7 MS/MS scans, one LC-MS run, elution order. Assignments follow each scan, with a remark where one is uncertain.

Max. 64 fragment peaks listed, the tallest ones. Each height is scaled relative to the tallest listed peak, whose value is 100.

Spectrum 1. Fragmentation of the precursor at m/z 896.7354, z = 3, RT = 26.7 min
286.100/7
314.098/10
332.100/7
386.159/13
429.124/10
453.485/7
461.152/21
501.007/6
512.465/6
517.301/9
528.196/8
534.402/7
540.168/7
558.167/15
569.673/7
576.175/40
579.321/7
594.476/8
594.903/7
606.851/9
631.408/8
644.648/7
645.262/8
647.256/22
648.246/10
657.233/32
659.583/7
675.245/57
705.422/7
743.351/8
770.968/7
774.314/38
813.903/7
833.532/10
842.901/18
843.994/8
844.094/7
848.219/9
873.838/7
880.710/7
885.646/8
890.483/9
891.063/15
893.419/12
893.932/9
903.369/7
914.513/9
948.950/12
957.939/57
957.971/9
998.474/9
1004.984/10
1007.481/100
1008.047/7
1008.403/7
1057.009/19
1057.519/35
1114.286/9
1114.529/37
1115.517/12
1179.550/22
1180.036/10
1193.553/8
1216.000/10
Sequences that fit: {"DSEEDVVETPAVSHDEHTH[+57.0215]QEIK": "15%", "DSEEDVVETPAVSHDEH[+57.0215]THQEIK": "15%"}
The site of the modification is ambiguous.
Ion assignments, assuming the first: y4 (517.30), y9 (1193.55), y14 2+ (842.90), y15 2+ (893.42), y16 2+ (957.94), y17 2+ (1007.48), y18 2+ (1057.01), y19 2+ (1114.53), b4 (461.15), b5 (576.18), b6 (675.25), b7 (774.31), b8 (903.37), y16-H2O 2+ (948.95), y17-H2O 2+ (998.47), b3-H2O (314.10), b5-H2O (558.17), b6-H2O (657.23), parent-NH3 3+ (891.06), y18 2+ isotope (1057.52)

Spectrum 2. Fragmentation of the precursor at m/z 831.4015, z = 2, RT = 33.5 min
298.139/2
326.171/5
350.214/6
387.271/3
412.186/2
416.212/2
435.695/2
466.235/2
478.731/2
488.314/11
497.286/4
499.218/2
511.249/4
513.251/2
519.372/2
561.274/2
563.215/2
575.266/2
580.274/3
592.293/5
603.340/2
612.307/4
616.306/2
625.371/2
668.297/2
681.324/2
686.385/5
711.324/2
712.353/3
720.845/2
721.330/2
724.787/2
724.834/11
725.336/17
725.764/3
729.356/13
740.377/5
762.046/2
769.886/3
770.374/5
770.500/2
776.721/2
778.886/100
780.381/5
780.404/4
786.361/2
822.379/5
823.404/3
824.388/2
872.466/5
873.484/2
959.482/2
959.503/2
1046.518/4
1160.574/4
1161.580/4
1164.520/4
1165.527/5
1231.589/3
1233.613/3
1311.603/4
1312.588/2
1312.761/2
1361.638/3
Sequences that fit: {"VLHFDQVTENTTEK isolated at M+1": "40%", "VLHFDQ[+0.9840]VTENTTEK": "40%"}
Either deamidation, or the instrument picked a heavier isotope.
Ion assignments, assuming the first: y5 (592.29), y6 (721.33), y7 (822.38), y10 (1164.52), y11 (1311.60), y12 2+ (724.83), b3 (350.21), b4 (497.29), b5 (612.31), b6 (740.38), y5-NH3 (575.27), y12 2+ isotope (725.34), y10 isotope (1165.53)

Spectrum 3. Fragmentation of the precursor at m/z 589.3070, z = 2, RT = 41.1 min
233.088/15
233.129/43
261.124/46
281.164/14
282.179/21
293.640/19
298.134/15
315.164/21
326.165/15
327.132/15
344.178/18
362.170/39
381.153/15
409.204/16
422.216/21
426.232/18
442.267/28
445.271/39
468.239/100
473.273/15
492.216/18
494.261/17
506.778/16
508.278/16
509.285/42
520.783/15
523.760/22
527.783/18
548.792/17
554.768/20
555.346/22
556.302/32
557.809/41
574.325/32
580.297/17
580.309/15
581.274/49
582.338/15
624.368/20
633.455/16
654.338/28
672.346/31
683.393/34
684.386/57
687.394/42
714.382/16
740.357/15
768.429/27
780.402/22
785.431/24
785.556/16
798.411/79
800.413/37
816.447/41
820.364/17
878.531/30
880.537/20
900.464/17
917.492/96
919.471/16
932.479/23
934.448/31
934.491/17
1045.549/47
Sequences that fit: {"M[+15.9949]LTELEKALN": "99%"}
Ion assignments: y4 (445.27), y6 (687.39), y7 (816.45), y8 (917.49), b2 (261.12), b3 (362.17), b8 (932.48), b9 (1045.55), y5-H2O (556.30), y8-NH3 (900.46), y9-H2O 2+ (506.78), b7-H2O 2+ (422.22), a2 (233.13), parent-H2O 2+ (580.31), int(LTE-H2O) (326.17), int(LTE) (344.18)

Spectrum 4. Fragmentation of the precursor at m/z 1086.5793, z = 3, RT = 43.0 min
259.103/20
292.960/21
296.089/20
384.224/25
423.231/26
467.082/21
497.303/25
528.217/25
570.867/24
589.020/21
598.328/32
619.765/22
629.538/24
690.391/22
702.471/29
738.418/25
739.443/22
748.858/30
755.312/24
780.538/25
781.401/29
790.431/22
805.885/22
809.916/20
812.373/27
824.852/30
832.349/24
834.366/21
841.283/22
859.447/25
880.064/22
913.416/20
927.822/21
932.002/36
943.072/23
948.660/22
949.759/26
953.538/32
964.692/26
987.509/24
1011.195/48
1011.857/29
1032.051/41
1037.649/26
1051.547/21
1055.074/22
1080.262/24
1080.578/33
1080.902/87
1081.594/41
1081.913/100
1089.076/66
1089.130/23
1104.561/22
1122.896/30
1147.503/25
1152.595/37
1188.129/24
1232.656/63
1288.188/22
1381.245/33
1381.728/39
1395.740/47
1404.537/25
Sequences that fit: {"ILAAQGQLSAQGGAQPSVEAPAAPRPTATQLTR isolated at M+1": "50%"}
Ion assignments: y7 (790.43), y13 2+ (690.39), y18 2+ (932.00), y23 2+ (1152.60), y24 2+ (1188.13), y26 2+ (1288.19), b5 (497.30), b10 (953.54), b11 (1081.59), y19-NH3 2+ (987.51), y21-NH3 2+ (1051.55), parent-H2O 3+ (1080.26), parent-NH3 3+ (1080.58)

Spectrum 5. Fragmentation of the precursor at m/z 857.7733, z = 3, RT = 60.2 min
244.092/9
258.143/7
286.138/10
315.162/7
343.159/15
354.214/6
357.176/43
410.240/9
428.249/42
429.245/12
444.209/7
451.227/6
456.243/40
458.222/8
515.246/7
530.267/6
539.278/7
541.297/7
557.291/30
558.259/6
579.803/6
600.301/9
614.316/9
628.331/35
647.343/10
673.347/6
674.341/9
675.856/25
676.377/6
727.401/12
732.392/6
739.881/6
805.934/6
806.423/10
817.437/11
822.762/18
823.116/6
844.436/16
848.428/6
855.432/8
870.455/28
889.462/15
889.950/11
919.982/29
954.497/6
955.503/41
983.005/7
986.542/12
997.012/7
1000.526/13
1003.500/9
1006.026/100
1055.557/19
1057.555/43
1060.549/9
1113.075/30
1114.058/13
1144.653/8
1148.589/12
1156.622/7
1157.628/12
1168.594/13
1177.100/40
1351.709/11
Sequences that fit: {"LGADVTAVEFLGH[+57.0215]VGGVGIDMEISK": "20%", "LGADVTAVEFLGHVGGVGIDM[+57.0215]EISK": "5%"}
The site of the modification is ambiguous.
Ion assignments, assuming the first: b4 (357.18), b5 (456.24), b6 (557.29), b7 (628.33), b8 (727.40), b10 (1003.50), b20 2+ (983.01), b6-H2O (539.28), a5 (428.25)

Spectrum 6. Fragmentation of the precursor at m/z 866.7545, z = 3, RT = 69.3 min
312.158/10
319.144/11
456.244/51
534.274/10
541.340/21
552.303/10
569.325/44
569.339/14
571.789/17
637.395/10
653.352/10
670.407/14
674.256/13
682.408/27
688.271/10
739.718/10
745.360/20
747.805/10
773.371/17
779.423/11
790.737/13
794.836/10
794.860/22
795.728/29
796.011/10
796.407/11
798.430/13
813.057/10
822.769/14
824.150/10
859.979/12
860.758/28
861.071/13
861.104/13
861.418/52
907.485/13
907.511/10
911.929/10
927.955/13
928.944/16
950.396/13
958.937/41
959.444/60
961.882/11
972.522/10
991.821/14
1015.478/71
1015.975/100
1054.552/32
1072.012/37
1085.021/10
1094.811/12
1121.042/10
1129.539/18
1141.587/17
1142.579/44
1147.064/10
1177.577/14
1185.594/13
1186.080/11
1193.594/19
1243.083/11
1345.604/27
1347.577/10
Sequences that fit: {"LDINLLDNVVNC[+57.0215]LYH[+57.0215]GEGAQQR": "35%"}
Ion assignments: y7 (745.36), y13 2+ (794.86), y16 2+ (958.94), y17 2+ (1015.48), y18 2+ (1072.01), y20 2+ (1185.59), y21 2+ (1243.08), b4 (456.24), b5 (569.33), b6 (682.41), b5-NH3 (552.30), b7-H2O (779.42), parent-H2O 3+ (860.76), parent-NH3 3+ (861.07), y16 2+ isotope (959.44), y17 2+ isotope (1015.98)

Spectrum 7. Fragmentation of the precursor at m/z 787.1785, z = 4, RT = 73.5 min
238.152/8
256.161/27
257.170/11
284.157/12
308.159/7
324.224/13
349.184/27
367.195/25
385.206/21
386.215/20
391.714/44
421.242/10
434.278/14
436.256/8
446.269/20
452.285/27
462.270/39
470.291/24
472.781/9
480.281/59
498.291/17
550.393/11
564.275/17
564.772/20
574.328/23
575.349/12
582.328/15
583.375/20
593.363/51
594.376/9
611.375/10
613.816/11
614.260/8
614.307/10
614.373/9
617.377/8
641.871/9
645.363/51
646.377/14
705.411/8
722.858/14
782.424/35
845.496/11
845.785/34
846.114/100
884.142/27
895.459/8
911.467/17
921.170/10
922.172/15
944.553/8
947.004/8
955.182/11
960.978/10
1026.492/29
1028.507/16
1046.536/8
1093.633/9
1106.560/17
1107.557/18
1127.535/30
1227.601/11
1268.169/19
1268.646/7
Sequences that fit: {"S[-18.0106]TLTLIPLLGVHEVVFAFVTDEHAQGTLR": "65%", "STLT[-18.0106]LIPLLGVHEVVFAFVTDEHAQGTLR": "15%", "ST[-18.0106]LTLIPLLGVHEVVFAFVTDEHAQGTLR": "10%"}
The site of the modification is ambiguous.
Ion assignments, assuming the first: y4 (446.27), y5 (574.33), y6 (645.36), y7 (782.42), y7 2+ (391.71), y8 (911.47), y9 (1026.49), y10 (1127.54), y10 2+ (564.28), y11 2+ (613.82), y13 2+ (722.86), y16 2+ (895.46), y18 2+ (1028.51), y20 2+ (1106.56), y23 2+ (1268.17), y23 3+ (845.79), y25 3+ (921.17), b3 (284.16), b4 (385.21), b5 (498.29), b6 (611.38), b12 2+ (614.37), b4-H2O (367.20), b5-H2O (480.28), b6-H2O (593.36), a3 (256.16), a6 (583.38), int(LIP) (324.22), int(PLLGVH) (617.38), y10 2+ isotope (564.77), y23 3+ isotope (846.11)

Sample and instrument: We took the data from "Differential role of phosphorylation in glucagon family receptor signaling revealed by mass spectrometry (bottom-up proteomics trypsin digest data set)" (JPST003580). This sample is of Homo sapiens origin. Experimental condition: strain: FreeStyle 293-F; material: cells; treatment: vehicle (DMSO); time: 10 min. The protease used was trypsin.